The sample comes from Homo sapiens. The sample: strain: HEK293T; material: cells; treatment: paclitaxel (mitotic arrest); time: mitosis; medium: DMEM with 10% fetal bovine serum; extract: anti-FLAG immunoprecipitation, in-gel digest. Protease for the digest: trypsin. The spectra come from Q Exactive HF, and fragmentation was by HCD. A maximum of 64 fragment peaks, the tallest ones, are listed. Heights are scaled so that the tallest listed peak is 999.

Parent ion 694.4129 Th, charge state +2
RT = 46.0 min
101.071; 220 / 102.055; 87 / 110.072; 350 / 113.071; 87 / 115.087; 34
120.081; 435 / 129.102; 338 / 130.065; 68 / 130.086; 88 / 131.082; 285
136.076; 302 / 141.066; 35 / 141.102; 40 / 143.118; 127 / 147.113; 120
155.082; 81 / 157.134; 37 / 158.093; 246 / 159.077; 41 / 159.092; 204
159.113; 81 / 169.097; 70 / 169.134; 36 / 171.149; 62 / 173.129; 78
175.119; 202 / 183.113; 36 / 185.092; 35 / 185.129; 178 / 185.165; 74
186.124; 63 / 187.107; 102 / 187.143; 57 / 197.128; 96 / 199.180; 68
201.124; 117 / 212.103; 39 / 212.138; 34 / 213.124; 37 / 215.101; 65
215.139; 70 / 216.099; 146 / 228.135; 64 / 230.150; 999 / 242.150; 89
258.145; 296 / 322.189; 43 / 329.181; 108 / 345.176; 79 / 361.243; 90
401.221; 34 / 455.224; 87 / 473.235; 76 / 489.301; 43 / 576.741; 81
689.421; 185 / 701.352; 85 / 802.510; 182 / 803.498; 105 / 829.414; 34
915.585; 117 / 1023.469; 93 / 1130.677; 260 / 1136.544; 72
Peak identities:
230.150,a2
129.102,y1-H2O
258.145,b2
131.082,a1
1130.677,y10
101.071,imm. Q
689.421,y6
802.510,y7
147.113,y1
915.585,y8
329.181,int(SQI)
361.243,y3
130.086,y1-NH3
455.224,b4-H2O
345.176,b3
473.235,b4
489.301,y4
159.077,b1
Peptide: [+57.0215]-TVSQIISLQTLK - 90%
Explained intensity: 44%
Bond coverage: 9 of 11
Residues whose order the peaks leave open: S7-L8, T10-L11